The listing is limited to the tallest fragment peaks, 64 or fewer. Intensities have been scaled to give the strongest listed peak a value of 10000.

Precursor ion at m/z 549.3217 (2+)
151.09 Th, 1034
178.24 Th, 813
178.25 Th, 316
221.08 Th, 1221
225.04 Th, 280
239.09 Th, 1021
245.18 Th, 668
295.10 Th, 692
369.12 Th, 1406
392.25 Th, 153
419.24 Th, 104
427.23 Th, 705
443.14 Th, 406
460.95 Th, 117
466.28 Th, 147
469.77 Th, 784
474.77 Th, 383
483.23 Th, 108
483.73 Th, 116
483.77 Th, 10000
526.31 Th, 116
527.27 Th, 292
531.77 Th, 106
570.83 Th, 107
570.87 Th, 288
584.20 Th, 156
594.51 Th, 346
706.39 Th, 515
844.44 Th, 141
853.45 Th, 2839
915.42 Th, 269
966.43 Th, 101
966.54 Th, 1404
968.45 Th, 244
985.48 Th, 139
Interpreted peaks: y2 at 245.18, y3 at 392.25, b3 at 419.24, b7^2 at 427.23, b8-H2O^2 at 474.77, b8^2 at 483.77, b6 at 706.39, b7 at 853.45, b8 at 966.54
Peptide matches: {"YVRTSVFLL": "near certain"}
Chemical formula: C53H84N12O13; Monoisotopic mass: 1096.6281 Da; Backbone bonds with an ion: 4 of 8; Source protein: Protein FAM234B (FAM234B, A2RU67); Species: Homo sapiens; Measured neutral mass: 1096.629 Da

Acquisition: This sample is of Homo sapiens origin. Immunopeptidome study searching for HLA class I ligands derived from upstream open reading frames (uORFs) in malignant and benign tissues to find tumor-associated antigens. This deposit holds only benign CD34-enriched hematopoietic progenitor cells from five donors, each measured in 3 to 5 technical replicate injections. Conditions of this sample: material: CD34-enriched hematopoietic progenitor cells from mobilized blood; clinical group: benign (no hematological malignancy); extract: HLA class I peptides (W6/32 immunoaffinity); method: nano-LC-MS/MS, Orbitrap Fusion Lumos, CID, positive. No protease was added before measurement. Fragmented using CID.